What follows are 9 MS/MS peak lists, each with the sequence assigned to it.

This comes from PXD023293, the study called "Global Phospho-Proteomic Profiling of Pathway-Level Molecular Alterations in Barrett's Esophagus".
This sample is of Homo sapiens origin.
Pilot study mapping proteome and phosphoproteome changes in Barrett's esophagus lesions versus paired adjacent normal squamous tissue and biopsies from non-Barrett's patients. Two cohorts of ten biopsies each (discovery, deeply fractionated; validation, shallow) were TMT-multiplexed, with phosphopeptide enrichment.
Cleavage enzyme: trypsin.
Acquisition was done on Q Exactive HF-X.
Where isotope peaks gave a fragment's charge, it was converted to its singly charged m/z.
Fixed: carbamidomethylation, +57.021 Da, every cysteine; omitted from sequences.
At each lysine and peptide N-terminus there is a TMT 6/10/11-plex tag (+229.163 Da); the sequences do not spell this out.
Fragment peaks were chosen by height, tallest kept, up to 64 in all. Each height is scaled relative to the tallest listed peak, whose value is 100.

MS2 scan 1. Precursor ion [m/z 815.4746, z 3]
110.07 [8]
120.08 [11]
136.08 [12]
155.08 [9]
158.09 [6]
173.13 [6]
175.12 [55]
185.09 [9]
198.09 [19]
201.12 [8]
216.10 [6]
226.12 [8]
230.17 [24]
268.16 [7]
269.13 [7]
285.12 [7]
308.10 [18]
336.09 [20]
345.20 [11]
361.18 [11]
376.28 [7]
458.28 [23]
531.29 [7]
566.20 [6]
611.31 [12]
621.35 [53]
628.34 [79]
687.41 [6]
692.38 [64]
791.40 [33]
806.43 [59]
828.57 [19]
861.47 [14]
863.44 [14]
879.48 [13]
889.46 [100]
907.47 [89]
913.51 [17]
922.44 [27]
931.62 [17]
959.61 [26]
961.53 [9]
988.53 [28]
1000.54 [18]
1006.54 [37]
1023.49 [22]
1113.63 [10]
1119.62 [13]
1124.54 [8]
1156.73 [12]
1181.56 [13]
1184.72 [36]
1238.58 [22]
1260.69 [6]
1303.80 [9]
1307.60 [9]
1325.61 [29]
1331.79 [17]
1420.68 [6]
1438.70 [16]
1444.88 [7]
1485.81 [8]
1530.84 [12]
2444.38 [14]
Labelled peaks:
175.12  y1
687.41  y6
913.51  y8
1000.54  y9
1113.63  y10
1260.69  y11
1485.81  y13
828.57  b4
959.61  b5
1184.72  b7
1331.79  b8
1444.88  b9
158.09  y1-NH3
931.62  a5
1156.73  a7
1303.80  a8
120.08  immonium F
230.17  cleaved tag
Candidate peptides:
* AKLGMPQFLSPEAQSLLR - 0.90
Formula: C105[13C]8H188N26[15N]2O29S; Calculated monoisotopic mass: 2443.4027 Da; Error: -0.3 ppm; Backbone bonds with an ion: 8 of 17; Organism: Homo sapiens; Observed mass: 2443.402 Da; Residues the ladder does not order: A1-G4, P6-Q7, P11-E12, A13-L17

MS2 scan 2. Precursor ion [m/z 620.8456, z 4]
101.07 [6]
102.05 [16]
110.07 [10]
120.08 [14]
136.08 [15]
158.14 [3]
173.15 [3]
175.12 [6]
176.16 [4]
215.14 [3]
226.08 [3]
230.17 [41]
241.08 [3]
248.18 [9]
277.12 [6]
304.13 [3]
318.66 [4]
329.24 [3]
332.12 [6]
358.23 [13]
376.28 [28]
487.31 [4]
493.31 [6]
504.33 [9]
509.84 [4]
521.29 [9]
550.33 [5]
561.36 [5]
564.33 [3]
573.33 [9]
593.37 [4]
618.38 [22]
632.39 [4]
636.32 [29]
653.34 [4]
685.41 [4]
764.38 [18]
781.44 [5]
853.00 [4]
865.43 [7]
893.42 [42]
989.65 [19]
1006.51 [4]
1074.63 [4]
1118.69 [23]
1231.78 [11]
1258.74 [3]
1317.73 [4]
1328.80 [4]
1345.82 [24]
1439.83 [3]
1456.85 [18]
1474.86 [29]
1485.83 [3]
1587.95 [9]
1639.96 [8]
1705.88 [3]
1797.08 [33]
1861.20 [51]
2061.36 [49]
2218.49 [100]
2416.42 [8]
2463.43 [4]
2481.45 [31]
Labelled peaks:
376.28  y1
504.33  y2
632.39  y3
989.65  y4
1118.69  y5
1231.78  y6
1345.82  y7
1474.86  y8
1587.95  y9
358.23  b1
521.29  b2
636.32  b3
764.38  b4
893.42  b5
1006.51  b6
487.31  y2-NH3
1328.80  y7-NH3
1456.85  y8-H2O
865.43  a5
101.07  immonium Q
102.05  immonium E
136.08  immonium Y
230.17  cleaved tag
Candidate peptides:
* QYDQEIENLEKQQK - 0.99
Formula: C100[13C]12H181N24[15N]3O35; Calculated monoisotopic mass: 2479.3527 Da; Error: +0.2 ppm; Backbone bonds with an ion: 13 of 13; Organism: Homo sapiens; Observed mass: 2479.353 Da; Residues the ladder does not order: none

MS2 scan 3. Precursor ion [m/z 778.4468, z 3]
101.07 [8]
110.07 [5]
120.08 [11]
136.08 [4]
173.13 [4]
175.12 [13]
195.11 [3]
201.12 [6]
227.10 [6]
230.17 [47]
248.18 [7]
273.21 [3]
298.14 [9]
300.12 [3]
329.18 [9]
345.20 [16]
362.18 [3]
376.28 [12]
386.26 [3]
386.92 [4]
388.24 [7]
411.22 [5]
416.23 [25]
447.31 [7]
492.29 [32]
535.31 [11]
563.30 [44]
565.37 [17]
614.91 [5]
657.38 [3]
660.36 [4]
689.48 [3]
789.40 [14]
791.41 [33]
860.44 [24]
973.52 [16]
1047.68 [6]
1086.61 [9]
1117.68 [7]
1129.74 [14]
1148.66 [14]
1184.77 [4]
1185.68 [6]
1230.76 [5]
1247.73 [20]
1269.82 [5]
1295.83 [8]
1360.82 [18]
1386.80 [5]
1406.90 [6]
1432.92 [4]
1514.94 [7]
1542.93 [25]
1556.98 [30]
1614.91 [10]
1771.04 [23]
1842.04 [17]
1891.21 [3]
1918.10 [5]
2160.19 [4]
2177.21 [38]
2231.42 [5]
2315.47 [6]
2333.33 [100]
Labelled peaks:
175.12  y1
492.29  y4
791.41  y7
1148.66  y8
1247.73  y9
1360.82  y10
1771.04  y14
1918.10  y15
345.20  b1
416.23  b2
563.30  b3
660.36  b4
789.40  b5
860.44  b6
973.52  b7
1086.61  b8
1185.68  b9
1542.93  b10
1842.04  b13
362.18  y3-NH3
388.24  a2
535.31  a3
1514.94  a10
2333.33  parent
227.10  int. PE
298.14  int. PEA
300.12  int. PSD
411.22  int. PEAI
657.38  int. KPSD
120.08  immonium F
230.17  cleaved tag
Candidate peptides:
* DAFPEAIIVKPSDIFGR - 0.99
Formula: C103[13C]8H175N23[15N]2O29; Calculated monoisotopic mass: 2332.3197 Da; Error: -0.5 ppm; Backbone bonds with an ion: 12 of 16; Organism: Homo sapiens; Observed mass: 2332.319 Da; Residues the ladder does not order: P11-D13, I14-G16

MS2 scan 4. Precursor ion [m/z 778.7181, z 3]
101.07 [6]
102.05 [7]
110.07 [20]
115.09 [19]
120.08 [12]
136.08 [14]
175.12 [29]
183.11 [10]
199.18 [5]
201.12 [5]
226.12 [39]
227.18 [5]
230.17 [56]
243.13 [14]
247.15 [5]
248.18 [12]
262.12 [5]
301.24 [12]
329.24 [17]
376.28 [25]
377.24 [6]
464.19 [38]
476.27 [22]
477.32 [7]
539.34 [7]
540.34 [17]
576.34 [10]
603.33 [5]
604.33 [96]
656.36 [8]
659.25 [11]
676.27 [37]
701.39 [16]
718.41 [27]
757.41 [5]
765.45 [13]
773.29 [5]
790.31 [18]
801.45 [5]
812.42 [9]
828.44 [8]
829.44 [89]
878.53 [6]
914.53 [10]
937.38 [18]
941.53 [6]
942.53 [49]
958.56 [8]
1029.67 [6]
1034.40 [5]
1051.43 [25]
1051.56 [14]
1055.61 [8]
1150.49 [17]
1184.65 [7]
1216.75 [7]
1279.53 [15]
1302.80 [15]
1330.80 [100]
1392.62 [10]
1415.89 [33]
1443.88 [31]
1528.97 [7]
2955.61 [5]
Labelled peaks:
175.12  y1
464.19  y3
676.27  y5
790.31  y6
937.38  y7
1051.43  y8
1150.49  y9
1279.53  y10
1392.62  y11
329.24  b1
476.27  b2
604.33  b3
701.39  b4
829.44  b5
942.53  b6
1055.61  b7
1184.65  b8
659.25  y5-NH3
773.29  y6-NH3
1034.40  y8-NH3
540.34  b3-CH4SO
765.45  b5-CH4SO
812.42  b5-NH3
878.53  b6-CH4SO
301.24  a1
576.34  a3
801.45  a5
914.53  a6
199.18  int. IL-CO
226.12  int. QP
227.18  int. IL
243.13  int. LE
262.12  int. NF
101.07  immonium Q
102.05  immonium E
120.08  immonium F
230.17  cleaved tag
Candidate peptides:
* VM(+15.99)QPQILEVNFNPDCER - 0.99
Formula: C97[13C]4H161N26[15N]O32S2; Calculated monoisotopic mass: 2333.1347 Da; Error: -1.0 ppm; Backbone bonds with an ion: 14 of 16; Organism: Homo sapiens; Observed mass: 2333.132 Da; Residues the ladder does not order: P13-D14, C15-E16

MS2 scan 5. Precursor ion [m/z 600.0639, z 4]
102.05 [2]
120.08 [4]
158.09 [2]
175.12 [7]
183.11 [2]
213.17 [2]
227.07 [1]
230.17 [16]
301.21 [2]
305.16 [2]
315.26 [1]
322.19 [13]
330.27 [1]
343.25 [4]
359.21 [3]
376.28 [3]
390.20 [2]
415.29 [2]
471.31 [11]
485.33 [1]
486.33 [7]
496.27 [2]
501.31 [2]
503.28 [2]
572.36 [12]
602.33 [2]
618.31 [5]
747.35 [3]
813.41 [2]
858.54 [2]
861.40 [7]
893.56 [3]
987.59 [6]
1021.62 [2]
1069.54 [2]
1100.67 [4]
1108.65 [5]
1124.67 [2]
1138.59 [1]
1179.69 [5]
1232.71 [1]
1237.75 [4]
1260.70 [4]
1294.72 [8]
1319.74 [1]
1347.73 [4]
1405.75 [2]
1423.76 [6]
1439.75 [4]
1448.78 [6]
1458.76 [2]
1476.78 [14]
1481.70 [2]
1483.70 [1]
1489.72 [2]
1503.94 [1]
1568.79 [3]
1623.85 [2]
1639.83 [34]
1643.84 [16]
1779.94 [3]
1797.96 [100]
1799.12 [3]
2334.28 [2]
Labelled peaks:
376.28  y1
893.56  y3
1021.62  y4
1108.65  y5
1179.69  y6
1294.72  y7
1423.76  y8
1779.94  y11
390.20  b1
503.28  b2
618.31  b3
747.35  b4
861.40  b5
1405.75  y8-H2O
102.05  immonium E
230.17  cleaved tag
Candidate peptides:
* CLDENLEDASQCKK - 0.90
Formula: C91[13C]12H172N23[15N]3O34S2; Calculated monoisotopic mass: 2396.2284 Da; Error: -0.8 ppm; Backbone bonds with an ion: 12 of 13; Organism: Homo sapiens; Observed mass: 2396.226 Da; Residues the ladder does not order: C12-K13

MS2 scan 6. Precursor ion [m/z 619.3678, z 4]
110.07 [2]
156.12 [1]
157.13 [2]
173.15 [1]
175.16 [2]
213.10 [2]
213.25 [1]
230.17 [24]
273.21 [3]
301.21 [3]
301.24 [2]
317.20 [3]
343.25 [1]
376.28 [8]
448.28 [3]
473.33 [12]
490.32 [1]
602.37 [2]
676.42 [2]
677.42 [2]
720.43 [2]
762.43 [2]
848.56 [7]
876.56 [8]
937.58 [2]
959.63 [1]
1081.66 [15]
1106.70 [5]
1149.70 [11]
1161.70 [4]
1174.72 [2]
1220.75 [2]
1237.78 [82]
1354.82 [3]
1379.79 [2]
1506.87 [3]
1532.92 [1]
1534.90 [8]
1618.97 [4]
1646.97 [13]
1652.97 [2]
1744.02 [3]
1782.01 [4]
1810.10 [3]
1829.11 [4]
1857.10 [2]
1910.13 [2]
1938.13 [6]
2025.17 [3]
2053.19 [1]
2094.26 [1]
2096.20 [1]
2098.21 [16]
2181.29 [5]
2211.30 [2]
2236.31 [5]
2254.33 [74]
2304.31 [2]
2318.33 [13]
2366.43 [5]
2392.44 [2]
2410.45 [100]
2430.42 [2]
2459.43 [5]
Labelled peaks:
376.28  y1
473.33  y2
602.37  y3
959.63  y4
1106.70  y5
1354.82  y7
317.20  b1
876.56  b4
1534.90  y9-CH4SO
1938.13  y10-H2O
2094.26  y12-CH4SO
848.56  a4
230.17  cleaved tag
Candidate peptides:
* STTKPM(+15.99)FTFKEPK - 0.90
Formula: C103[13C]16H192N20[15N]4O29S; Calculated monoisotopic mass: 2473.4426 Da; Error: -0.2 ppm; Backbone bonds with an ion: 8 of 12; Organism: Homo sapiens; Observed mass: 2473.442 Da; Residues the ladder does not order: T2-K4, P5-M6, F7-T8

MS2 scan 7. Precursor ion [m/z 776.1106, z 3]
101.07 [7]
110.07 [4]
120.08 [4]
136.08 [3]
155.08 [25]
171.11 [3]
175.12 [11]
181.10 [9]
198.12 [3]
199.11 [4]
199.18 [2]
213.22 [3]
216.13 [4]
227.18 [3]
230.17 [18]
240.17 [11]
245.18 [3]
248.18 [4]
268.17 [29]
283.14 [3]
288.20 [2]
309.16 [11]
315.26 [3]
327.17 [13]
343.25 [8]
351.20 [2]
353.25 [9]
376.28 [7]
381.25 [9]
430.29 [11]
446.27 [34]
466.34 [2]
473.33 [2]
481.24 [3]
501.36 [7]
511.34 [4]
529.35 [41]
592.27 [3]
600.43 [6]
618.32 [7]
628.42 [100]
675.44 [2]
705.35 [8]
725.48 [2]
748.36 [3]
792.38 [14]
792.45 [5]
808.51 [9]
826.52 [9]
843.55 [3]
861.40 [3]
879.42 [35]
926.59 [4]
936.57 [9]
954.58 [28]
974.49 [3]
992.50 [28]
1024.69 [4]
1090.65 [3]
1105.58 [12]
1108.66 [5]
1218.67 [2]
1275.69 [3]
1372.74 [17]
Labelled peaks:
175.12  y1
288.20  y2
446.27  y4
618.32  y6
705.35  y7
792.38  y8
879.42  y9
992.50  y10
1105.58  y11
1218.67  y12
1275.69  y13
1372.74  y14
343.25  b1
430.29  b2
529.35  b3
628.42  b4
725.48  b5
826.52  b6
954.58  b7
1108.66  b9
861.40  y9-H2O
974.49  y10-H2O
511.34  b3-H2O
808.51  b6-H2O
936.57  b7-H2O
1090.65  b9-H2O
315.26  a1
501.36  a3
600.43  a4
926.59  a7
155.08  int. PG
171.11  int. GL
181.10  int. PT-H2O
199.11  int. PT
199.18  int. LL-CO
227.18  int. LL
268.17  int. PGL
283.14  int. QPG
309.16  int. PTQ-H2O
327.17  int. PTQ
381.25  int. PGLL
481.24  int. PTQPG
101.07  immonium Q
230.17  cleaved tag
Candidate peptides:
* ISVVPTQPGLLLSSSGDGTLR - 0.99
Formula: C99[13C]4H177N26[15N]O33; Calculated monoisotopic mass: 2325.3107 Da; Error: -0.3 ppm; Backbone bonds with an ion: 18 of 20; Organism: Homo sapiens; Observed mass: 2325.310 Da; Residues the ladder does not order: G16-D17, G18-T19

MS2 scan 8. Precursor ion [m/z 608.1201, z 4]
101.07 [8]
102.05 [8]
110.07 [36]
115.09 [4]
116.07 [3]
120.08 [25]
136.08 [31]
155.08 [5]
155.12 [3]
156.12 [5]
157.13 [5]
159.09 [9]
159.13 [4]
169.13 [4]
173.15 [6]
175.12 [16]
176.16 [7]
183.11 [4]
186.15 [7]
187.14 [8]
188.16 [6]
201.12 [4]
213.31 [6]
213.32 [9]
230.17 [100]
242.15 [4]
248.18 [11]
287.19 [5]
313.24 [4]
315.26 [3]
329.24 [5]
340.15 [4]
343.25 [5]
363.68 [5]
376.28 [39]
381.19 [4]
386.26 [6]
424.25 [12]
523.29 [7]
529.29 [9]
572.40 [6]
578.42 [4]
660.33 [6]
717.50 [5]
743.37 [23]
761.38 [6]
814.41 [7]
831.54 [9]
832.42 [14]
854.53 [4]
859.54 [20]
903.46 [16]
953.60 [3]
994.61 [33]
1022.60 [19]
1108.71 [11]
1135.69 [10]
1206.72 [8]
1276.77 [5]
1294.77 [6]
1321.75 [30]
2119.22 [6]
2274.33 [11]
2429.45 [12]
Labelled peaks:
376.28  y1
1108.71  y5
1294.77  y7
859.54  b4
1022.60  b5
1135.69  b6
1206.72  b7
1321.75  b8
1276.77  y7-H2O
717.50  a3
831.54  a4
994.61  a5
2429.45  parent
102.05  immonium E
120.08  immonium F
136.08  immonium Y
230.17  cleaved tag
Candidate peptides:
* KGTNYLADVFEKK - 0.99
Formula: C101[13C]16H189N21[15N]4O29; Calculated monoisotopic mass: 2428.4501 Da; Error: +0.5 ppm; Backbone bonds with an ion: 6 of 12; Organism: Homo sapiens; Observed mass: 2428.451 Da; Residues the ladder does not order: K1-N4, V9-K12

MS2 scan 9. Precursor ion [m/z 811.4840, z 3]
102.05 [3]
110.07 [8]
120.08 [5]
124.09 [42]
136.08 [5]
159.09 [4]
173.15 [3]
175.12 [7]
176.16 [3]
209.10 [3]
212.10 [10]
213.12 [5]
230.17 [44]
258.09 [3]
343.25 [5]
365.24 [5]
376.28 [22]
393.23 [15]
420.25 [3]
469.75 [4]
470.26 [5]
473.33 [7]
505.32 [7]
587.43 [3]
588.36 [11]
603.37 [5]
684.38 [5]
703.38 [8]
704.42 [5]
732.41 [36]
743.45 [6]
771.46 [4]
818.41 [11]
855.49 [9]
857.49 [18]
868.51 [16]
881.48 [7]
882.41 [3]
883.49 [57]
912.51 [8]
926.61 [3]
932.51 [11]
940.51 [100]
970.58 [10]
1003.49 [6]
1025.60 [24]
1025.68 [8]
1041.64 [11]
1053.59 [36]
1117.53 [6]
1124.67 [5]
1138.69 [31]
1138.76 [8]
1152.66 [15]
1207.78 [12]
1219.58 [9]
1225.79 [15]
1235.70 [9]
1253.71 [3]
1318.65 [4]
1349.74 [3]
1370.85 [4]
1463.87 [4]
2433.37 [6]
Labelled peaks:
175.12  y1
1041.64  y9
1138.69  y10
343.25  b1
743.45  b5
857.49  b6
970.58  b7
102.05  immonium E
230.17  cleaved tag
Candidate peptides:
* ILSAENIPNLPPGGGLAGKR - 0.90
Formula: C103[13C]8H188N28[15N]2O30; Calculated monoisotopic mass: 2431.4317 Da; Error: -0.6 ppm; Backbone bonds with an ion: 7 of 19; Organism: Homo sapiens; Observed mass: 2431.430 Da; Residues the ladder does not order: L2-E5, P8-L10, P12-K19